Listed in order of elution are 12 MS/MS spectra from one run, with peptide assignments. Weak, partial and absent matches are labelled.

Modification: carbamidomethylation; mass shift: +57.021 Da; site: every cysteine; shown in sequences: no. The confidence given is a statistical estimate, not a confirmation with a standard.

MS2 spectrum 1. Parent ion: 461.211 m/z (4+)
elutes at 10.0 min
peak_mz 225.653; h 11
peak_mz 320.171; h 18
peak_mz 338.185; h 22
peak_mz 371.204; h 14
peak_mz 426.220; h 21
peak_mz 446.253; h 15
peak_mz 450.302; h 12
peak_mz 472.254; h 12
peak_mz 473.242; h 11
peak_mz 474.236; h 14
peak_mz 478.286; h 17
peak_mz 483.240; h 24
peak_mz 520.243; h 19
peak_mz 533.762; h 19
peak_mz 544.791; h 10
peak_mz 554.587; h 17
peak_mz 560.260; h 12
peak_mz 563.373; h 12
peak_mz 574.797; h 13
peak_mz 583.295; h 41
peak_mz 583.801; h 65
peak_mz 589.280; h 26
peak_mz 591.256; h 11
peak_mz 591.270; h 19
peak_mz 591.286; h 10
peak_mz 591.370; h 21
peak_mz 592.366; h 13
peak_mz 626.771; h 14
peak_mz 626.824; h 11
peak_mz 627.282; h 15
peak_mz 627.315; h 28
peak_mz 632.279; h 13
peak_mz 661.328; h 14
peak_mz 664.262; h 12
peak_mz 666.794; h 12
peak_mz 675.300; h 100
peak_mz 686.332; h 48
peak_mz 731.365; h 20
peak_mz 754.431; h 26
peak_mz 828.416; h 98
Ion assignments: 426.220 y4; 589.280 y5; 686.332 y6; 591.256 y10²⁺; 626.771 y11²⁺; 675.300 y12²⁺; 560.260 y15³⁺; 661.328 b6; 627.282 b11²⁺; 666.794 y12-NH3²⁺; 664.262 int PADENH
Matches:
#1 YSNKPADENHPYGHGR - 90%
Formula: C79H112N26O26; Explained intensity: 31%; Cleavages seen: 7 of 15; Order taken from the database: S2-K4, D7-H10, G13-R16
Probable co-eluting peptide: RHAILYHQSQK, charge 3, m/z 460.92; its peaks: 478.286 b4; 591.370 b5; 627.315 y5; 754.431 b6

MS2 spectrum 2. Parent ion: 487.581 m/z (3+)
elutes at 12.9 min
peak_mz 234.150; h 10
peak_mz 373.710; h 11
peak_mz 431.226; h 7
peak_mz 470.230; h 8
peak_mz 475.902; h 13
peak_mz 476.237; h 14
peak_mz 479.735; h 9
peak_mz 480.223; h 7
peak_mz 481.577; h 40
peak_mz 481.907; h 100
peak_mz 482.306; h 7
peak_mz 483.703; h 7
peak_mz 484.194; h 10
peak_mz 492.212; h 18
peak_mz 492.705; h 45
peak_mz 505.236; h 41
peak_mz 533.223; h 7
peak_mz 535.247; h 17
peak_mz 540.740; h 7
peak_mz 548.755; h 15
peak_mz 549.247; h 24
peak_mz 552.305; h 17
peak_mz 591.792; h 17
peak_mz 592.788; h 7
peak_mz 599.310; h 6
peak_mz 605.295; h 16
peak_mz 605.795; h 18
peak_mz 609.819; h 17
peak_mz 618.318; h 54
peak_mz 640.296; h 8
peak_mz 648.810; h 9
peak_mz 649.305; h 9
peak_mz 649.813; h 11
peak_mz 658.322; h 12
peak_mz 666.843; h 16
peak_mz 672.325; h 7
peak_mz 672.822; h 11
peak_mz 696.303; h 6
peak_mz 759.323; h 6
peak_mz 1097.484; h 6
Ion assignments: 552.305 y9²⁺; 609.819 y10²⁺; 666.843 y11²⁺; 658.322 y11-NH3²⁺; 492.212 b8-H2O²⁺; 492.705 b8-NH3²⁺; 1097.484 b9-NH3; 548.755 b9-H2O²⁺; 549.247 b9-NH3²⁺; 605.295 b10-H2O²⁺; 605.795 b10-NH3²⁺; 648.810 b11-H2O²⁺; 649.305 b11-NH3²⁺; 481.577 precursor-H2O³⁺; 481.907 precursor-NH3³⁺
Matches:
#1 QNDKERDDLLSK - 90%
Formula: C59H101N19O24; Explained intensity: 54%; Cleavages seen: 3 of 11; Order taken from the database: K4-K12

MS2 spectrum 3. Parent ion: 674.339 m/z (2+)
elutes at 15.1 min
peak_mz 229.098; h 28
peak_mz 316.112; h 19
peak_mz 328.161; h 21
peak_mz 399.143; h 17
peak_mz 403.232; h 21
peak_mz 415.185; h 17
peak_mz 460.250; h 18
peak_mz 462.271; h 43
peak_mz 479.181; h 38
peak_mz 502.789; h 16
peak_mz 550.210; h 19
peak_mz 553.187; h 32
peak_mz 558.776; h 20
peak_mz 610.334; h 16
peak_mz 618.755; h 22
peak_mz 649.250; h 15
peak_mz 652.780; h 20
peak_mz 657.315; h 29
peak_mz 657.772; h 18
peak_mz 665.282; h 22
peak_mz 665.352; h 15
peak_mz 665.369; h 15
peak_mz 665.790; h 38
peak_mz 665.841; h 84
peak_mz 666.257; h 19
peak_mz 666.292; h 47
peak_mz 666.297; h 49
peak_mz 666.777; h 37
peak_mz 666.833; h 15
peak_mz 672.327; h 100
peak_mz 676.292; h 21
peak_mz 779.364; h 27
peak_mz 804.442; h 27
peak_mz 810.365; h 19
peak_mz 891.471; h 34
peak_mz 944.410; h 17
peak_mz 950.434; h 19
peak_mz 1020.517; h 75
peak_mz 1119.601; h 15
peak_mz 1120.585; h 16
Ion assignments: 804.442 y7; 891.471 y8; 1020.517 y9; 1119.601 y10; 328.161 b3
Matches:
#1 NNVESSLEEAKK - 90%
Formula: C55H94N16O23; Explained intensity: 15%; Cleavages seen: 4 of 11; Order taken from the database: S6-K12

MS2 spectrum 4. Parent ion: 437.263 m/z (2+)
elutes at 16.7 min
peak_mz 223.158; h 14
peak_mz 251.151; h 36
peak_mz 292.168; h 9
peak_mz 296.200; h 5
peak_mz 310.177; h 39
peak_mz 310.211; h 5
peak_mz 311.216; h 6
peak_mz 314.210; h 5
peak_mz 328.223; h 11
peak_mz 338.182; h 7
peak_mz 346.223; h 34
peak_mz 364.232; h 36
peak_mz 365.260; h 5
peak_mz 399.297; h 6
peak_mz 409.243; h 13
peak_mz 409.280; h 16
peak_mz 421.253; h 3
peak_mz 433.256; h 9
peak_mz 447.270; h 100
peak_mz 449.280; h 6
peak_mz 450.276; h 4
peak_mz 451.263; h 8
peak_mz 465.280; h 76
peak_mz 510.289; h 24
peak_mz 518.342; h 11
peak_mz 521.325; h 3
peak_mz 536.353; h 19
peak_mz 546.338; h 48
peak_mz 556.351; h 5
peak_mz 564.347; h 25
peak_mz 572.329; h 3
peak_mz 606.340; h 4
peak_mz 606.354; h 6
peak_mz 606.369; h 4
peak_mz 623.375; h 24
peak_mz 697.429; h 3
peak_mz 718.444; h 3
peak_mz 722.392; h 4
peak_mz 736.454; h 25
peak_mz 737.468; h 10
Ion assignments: 310.177 y2; 409.243 y3; 510.289 y4; 623.375 y5; 736.454 y6; 251.151 b2; 364.232 b3; 465.280 b4; 564.347 b5; 606.354 y5-NH3; 718.444 y6-H2O; 346.223 b3-H2O; 447.270 b4-H2O; 546.338 b5-H2O; 536.353 a5; 310.211 int LIT-H2O; 328.223 int LIT
Matches:
#1 HLITVYK - 99%
Formula: C42H68N10O10; Explained intensity: 78%; Cleavages seen: 5 of 6; Order taken from the database: Y6-K7

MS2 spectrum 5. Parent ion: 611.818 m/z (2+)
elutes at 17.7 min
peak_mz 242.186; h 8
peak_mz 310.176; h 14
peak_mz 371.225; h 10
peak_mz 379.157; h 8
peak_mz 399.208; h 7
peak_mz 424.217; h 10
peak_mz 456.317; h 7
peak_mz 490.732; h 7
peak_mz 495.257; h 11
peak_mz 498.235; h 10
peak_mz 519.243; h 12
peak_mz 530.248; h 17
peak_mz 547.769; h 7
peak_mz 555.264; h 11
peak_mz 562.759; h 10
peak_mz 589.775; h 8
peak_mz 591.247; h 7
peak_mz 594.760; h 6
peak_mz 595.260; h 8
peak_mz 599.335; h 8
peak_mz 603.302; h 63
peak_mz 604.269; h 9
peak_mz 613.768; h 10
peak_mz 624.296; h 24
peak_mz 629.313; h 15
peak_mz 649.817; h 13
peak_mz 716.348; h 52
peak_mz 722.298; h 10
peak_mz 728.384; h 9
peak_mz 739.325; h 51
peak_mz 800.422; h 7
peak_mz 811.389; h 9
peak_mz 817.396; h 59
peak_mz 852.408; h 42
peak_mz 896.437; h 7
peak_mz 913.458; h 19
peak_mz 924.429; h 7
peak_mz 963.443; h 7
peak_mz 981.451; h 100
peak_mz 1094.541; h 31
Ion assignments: 310.176 y2; 424.217 y3; 495.257 y4; 624.296 y5; 739.325 y6; 852.408 y7; 981.451 y8; 1094.541 y9; 547.769 y9²⁺; 242.186 b2; 371.225 b3; 599.335 b5; 728.384 b6; 913.458 b8; 722.298 y6-NH3; 963.443 y8-H2O; 896.437 b8-NH3; 530.248 b9-NH3²⁺; 603.302 precursor-NH3²⁺
Matches:
#1 KIEIDEANYK - 99%
Formula: C54H87N13O19; Explained intensity: 61%; Cleavages seen: 8 of 9; Order taken from the database: Y9-K10

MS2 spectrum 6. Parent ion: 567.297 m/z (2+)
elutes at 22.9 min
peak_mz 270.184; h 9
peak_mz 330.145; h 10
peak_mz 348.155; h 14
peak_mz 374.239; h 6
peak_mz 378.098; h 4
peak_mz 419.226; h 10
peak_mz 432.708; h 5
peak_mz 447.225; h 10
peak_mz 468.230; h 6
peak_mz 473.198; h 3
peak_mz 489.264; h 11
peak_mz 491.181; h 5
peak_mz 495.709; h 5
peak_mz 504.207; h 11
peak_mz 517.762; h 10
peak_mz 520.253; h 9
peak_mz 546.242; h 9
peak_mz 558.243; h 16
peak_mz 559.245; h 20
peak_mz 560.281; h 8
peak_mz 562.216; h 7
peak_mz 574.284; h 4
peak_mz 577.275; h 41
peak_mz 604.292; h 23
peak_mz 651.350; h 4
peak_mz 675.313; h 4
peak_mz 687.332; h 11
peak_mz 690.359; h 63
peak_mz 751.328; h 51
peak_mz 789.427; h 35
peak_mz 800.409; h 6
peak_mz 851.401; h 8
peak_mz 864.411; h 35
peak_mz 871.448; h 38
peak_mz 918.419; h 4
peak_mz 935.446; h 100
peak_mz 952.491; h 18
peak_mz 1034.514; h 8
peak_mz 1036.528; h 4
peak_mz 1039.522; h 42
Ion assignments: 374.239 y3; 489.264 y4; 604.292 y5; 751.328 y6; 864.411 y7; 432.708 y7²⁺; 935.446 y8; 468.230 y8²⁺; 1034.514 y9; 517.762 y9²⁺; 270.184 b3; 687.332 y6-CH4SO; 800.409 y7-CH4SO; 871.448 y8-CH4SO; 918.419 y8-NH3; 378.098 int M[+15.9949]DD; 491.181 int LM[+15.9949]DD
Matches:
#1 VVALM[+15.9949]DDLNK - 99%
Formula: C48H84N12O17S; Explained intensity: 48%; Cleavages seen: 7 of 9; Order taken from the database: L8-K10

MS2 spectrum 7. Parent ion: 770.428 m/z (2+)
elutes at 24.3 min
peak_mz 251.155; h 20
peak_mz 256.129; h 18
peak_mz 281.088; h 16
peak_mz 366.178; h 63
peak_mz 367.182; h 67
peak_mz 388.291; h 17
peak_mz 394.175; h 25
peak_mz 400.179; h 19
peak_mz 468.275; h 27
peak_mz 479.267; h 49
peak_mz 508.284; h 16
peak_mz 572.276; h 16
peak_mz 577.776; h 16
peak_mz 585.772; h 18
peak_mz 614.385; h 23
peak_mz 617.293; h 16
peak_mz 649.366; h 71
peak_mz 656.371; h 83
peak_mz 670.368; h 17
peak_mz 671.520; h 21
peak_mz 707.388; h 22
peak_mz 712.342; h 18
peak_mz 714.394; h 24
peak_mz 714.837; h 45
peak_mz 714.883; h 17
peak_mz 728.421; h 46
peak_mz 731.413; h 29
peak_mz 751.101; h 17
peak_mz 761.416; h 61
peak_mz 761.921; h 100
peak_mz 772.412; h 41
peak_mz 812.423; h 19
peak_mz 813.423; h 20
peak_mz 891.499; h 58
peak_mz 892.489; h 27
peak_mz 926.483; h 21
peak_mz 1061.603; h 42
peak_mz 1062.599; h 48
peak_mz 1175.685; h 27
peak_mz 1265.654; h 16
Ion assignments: 388.291 y3; 614.385 y5; 728.421 y6; 891.499 y7; 1061.603 y9; 656.371 y11²⁺; 366.178 b3; 479.267 b4; 649.366 b6; 812.423 b7; 926.483 b8; 1265.654 b11; 761.416 precursor-H2O²⁺; 761.921 precursor-NH3²⁺; 813.423 b7 iso1; 1062.599 y9 iso1
Matches:
#1 LDHLGIYNPELKK - 99%
Formula: C71H114N18O20; Explained intensity: 56%; Cleavages seen: 8 of 12; Order taken from the database: L1-D2, G5-I6, P9-E10

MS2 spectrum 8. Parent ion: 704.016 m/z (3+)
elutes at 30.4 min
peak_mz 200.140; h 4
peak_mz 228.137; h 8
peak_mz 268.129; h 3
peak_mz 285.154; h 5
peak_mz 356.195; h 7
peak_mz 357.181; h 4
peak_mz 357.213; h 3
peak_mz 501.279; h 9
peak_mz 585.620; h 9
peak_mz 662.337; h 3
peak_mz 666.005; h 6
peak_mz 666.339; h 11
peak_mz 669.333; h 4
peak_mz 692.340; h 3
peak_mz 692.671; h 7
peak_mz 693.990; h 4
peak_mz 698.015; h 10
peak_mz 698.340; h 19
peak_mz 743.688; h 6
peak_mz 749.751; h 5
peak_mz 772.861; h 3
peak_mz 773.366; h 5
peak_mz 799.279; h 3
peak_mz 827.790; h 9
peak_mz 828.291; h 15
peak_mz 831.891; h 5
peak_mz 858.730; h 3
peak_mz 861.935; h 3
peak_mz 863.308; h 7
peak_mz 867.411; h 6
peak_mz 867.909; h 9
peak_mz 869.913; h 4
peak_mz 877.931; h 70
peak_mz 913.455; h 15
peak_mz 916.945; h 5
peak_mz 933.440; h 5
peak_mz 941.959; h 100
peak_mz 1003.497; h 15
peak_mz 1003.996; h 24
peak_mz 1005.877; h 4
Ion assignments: 772.861 y13²⁺; 877.931 y15²⁺; 913.455 y16²⁺; 941.959 y17²⁺; 666.005 y18³⁺; 228.137 b2; 285.154 b3; 356.195 b4; 933.440 y17-NH3²⁺; 268.129 b3-NH3; 200.140 a2; 698.015 precursor-H2O³⁺; 698.340 precursor-NH3³⁺; 666.339 y18³⁺ iso1; 773.366 y13²⁺ iso1
Matches:
#1 NLGAPINSNKDDFTYVVDK - 60%
#2 anything else - 40%

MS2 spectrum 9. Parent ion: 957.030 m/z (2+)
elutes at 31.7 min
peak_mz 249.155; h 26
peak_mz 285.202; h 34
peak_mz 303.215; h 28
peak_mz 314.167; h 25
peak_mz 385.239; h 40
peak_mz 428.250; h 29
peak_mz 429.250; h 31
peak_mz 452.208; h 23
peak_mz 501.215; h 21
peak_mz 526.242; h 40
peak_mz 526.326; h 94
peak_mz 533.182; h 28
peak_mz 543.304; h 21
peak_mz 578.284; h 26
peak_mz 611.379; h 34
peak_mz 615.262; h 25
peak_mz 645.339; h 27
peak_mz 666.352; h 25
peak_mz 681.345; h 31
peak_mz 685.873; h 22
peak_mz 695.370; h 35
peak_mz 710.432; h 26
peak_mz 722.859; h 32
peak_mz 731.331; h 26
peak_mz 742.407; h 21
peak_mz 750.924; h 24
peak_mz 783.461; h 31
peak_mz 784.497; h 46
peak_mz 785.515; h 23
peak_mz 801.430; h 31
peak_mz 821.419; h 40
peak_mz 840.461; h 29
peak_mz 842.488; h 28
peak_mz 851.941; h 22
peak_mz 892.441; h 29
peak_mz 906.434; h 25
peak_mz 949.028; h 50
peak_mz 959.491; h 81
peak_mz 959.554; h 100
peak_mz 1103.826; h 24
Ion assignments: 750.924 y15²⁺; 314.167 b3; 526.326 b5; 783.461 b8; 685.873 y14-NH3²⁺; 742.407 y15-NH3²⁺
Matches:
#1 VDVVIVTGGLGPTKDDVTK - 60%
#2 anything else - 40%

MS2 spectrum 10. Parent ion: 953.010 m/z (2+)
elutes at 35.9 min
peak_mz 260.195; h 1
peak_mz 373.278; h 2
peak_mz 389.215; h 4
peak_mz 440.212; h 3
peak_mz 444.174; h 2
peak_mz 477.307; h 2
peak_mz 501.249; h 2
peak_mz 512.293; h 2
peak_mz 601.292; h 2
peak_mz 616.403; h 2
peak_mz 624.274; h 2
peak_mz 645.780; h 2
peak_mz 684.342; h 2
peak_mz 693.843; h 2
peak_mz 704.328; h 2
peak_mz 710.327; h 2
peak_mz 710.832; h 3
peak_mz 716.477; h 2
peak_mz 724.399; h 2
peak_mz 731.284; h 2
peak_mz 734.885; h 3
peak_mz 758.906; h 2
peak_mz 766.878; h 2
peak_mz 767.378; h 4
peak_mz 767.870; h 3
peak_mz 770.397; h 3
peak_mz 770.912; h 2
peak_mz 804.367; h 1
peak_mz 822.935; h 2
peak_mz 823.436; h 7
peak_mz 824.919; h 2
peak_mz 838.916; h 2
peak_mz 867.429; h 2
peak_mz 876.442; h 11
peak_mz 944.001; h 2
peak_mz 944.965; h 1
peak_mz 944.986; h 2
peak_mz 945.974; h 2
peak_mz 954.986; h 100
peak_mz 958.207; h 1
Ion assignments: 260.195 y2; 373.278 y3; 758.906 y13²⁺; 822.935 y14²⁺; 389.215 b3; 704.328 b6; 710.327 b12²⁺; 766.878 b13²⁺; 823.436 b14²⁺; 944.001 precursor-H2O²⁺
Matches:
#1 FLQEGEKLDETELLIK - 90%
Formula: C86H141N19O29; Explained intensity: 13%; Cleavages seen: 6 of 15; Order taken from the database: F1-L2, E4-E6, K7-E12, I15-K16

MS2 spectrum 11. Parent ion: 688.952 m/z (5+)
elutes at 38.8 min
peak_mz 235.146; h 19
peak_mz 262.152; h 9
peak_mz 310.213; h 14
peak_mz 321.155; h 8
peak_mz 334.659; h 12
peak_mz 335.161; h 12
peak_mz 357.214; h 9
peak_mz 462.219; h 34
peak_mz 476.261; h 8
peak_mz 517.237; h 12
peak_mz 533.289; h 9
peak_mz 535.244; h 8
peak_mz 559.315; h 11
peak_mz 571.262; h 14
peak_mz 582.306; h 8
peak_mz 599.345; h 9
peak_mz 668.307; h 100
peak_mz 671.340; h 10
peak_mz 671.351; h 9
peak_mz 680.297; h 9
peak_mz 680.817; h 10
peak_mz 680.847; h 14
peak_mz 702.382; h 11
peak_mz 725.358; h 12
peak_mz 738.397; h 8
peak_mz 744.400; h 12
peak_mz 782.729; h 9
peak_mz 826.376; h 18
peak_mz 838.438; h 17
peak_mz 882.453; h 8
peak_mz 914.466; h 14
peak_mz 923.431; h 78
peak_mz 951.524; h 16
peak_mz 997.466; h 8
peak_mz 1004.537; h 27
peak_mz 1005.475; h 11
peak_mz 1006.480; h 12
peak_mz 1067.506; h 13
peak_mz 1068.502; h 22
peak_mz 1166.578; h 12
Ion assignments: 262.152 y2; 571.262 y5; 668.307 y6; 334.659 y6²⁺; 826.376 y8; 923.431 y9; 462.219 y9²⁺; 671.340 y13²⁺; 782.729 y22³⁺; 680.297 b7-H2O; 838.438 b17-H2O²⁺; 235.146 a2; 357.214 int KID
Matches:
#1 YVGSGFSVGLQGSVNKIDKYVTFAPSAPGHDSR - 60%
#2 anything else - 40%

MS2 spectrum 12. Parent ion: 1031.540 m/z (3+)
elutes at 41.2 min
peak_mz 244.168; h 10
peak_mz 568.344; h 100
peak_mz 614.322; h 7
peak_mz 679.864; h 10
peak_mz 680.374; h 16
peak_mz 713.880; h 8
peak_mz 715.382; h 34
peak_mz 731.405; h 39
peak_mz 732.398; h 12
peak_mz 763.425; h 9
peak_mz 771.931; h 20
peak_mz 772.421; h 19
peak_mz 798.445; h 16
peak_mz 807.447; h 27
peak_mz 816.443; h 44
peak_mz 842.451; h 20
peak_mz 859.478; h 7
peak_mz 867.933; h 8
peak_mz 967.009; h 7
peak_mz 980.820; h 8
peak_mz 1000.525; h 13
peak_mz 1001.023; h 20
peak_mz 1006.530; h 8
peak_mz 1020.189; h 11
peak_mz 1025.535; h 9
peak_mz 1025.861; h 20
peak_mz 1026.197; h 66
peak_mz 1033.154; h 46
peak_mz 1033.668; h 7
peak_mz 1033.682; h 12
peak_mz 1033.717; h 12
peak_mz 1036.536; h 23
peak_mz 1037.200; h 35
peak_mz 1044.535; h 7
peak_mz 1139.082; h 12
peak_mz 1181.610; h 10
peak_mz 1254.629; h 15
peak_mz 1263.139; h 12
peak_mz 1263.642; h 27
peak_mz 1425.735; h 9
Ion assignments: 244.168 y2; 568.344 y5; 731.405 y6; 859.478 y7; 1006.530 y8; 867.933 y16²⁺; 1139.082 y21²⁺; 816.443 b8; 679.864 b13²⁺; 715.382 b14²⁺; 771.931 b15²⁺; 807.447 b16²⁺; 1000.525 b20²⁺; 1181.610 b23²⁺; 1263.139 b24²⁺; 842.451 y7-NH3; 798.445 b8-H2O; 614.322 b12-H2O²⁺; 763.425 b15-NH3²⁺; 1254.629 b24-NH3²⁺; 1025.535 precursor-H2O³⁺; 1025.861 precursor-NH3³⁺; 1001.023 b20²⁺ iso1; 1026.197 precursor-NH3³⁺ iso1; 1263.642 b24²⁺ iso1
Matches:
#1 GKLTDTTVPAFNIAIASNNASFQYPNLPK - 90%
Formula: C140H218N36O43; Explained intensity: 71%; Cleavages seen: 11 of 28; Order taken from the database: G1-V8, P9-I13, S17-A20, P25-L27, P28-K29

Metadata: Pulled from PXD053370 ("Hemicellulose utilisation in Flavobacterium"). organism=Flavobacterium sp. F52. Experimental condition: strain: DSM2064 (UW101); material: whole cells; medium: minimal A medium with xyloglucan. Proteins were digested with trypsin. The instrument was Orbitrap Fusion.